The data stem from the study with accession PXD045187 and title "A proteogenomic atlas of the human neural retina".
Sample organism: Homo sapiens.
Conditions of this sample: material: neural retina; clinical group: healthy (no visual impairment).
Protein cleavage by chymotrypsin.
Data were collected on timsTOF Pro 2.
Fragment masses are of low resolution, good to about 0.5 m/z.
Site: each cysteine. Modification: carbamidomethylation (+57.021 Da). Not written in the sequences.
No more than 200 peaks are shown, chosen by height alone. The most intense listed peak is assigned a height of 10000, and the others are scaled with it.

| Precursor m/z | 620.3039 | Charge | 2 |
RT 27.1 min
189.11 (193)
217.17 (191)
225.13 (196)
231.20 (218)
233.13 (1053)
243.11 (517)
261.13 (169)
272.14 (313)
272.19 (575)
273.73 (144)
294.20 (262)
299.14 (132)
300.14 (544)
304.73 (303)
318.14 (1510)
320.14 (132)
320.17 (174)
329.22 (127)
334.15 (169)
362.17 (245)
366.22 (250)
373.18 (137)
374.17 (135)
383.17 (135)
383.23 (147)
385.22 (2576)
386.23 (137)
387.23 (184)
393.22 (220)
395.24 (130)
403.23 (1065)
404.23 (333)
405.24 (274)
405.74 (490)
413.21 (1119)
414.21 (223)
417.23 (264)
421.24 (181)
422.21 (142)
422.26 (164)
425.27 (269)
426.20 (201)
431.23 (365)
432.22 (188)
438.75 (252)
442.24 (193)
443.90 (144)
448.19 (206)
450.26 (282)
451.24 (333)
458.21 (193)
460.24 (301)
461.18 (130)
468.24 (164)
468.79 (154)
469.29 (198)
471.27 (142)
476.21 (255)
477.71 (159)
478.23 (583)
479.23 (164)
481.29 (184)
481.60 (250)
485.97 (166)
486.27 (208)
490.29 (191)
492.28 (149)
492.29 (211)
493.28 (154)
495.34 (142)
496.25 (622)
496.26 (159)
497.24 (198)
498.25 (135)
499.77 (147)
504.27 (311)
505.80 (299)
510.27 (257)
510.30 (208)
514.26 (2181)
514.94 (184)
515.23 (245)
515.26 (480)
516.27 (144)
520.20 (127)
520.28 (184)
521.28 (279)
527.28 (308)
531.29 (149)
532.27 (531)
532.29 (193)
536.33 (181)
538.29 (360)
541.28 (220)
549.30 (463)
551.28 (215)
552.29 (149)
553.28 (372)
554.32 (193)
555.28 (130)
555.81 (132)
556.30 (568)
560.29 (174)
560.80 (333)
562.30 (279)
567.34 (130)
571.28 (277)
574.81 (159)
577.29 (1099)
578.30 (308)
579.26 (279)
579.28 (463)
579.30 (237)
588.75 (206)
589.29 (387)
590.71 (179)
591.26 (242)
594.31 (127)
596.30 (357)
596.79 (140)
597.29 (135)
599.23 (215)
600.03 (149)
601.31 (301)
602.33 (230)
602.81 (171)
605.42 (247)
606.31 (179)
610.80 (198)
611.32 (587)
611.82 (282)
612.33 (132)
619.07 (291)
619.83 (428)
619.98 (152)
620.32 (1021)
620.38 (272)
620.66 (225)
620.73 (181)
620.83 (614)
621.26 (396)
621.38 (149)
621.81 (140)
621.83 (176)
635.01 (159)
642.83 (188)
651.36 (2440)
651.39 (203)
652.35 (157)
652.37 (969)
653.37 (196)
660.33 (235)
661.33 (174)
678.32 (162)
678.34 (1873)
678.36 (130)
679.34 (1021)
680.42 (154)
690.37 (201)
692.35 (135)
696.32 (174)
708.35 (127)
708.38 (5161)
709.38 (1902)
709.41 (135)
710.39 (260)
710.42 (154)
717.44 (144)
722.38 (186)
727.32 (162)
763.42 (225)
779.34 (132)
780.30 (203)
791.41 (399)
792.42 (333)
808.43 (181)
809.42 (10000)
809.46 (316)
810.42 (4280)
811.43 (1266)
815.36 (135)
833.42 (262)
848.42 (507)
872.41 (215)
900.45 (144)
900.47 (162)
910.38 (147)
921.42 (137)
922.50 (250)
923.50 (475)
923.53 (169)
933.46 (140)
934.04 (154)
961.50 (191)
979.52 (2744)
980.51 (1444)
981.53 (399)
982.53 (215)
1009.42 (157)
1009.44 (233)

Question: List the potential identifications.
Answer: EMGITGPEGHVL (99%)

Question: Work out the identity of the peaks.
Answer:
  231.20 y2
  233.13 a2
  243.11 b2-H2O
  300.14 b3-H2O
  318.14 b3
  403.23 a4
  413.21 b4-H2O
  414.21 b4-H2O M+1
  425.27 y4
  431.23 b4
  504.27 a5
  514.26 b5-H2O
  532.27 b5
  571.28 b6-H2O
  589.29 b6
  651.36 y6
  690.37 y7-H2O
  708.38 y7
  709.38 y7 M+1
  791.41 y8-H2O
  809.42 y8
  872.41 b9
  922.50 y9
  979.52 y10
  980.51 y10 M+1
  1009.44 b10

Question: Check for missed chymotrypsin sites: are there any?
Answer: Zero missed sites.

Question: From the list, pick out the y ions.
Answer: y2, y4, y6, y7, y8, y9 and y10.

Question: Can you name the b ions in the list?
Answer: b3, b4, b5, b6, b9 and b10.

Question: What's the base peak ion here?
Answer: For m/z 809.42, the assignment is y8: the last 8 residues (TGPEGHVL), charge 1+.